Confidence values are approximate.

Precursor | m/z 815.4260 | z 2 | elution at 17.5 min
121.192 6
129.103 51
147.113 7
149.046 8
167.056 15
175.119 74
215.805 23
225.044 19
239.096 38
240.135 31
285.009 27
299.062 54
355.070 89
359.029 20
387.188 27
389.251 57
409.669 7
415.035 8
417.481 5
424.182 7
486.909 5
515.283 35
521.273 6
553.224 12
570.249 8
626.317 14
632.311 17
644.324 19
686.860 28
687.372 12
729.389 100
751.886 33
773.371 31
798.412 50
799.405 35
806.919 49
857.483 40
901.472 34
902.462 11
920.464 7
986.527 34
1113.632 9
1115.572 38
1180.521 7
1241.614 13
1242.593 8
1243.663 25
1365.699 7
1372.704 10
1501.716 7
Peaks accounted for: 175.119: y1+, 240.135: b2-H2O+, 387.188: b3+, 389.251: y3+, 515.283: b4+, 626.317: b5-H2O+, 644.324: b5+, 686.860: y11++, 729.389: y6+, 773.371: b6+, 806.919: precursor-NH3++, 857.483: y7+, 901.472: b7+, 986.527: y8+, 1115.572: y9+, 1241.614: b10+, 1243.663: y10+, 1372.704: y11+
Peptide matches:
1) KEEKEEKPQDTIR - confident, 99%
Modifications: none
Formula: C68H116N20O26
Intensity explained: 52%
From protein: Protein BEX1 (Bex1, Q9R224)
Protein positions: 20-32
Taxon: Mus musculus
Precursor neutral mass: 1628.837 Da
Residues whose order the peaks leave open: K1-E2, P8-D10, T11-I12

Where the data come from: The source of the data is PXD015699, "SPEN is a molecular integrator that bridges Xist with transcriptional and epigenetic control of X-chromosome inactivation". Taxon: Mus musculus. Conditions of this sample: material: nuclear extract; extract: GFP-trap immunoprecipitate. The protein sample was treated with trypsin for digestion. Which instrument and fragmentation? Q Exactive HF-X and HCD.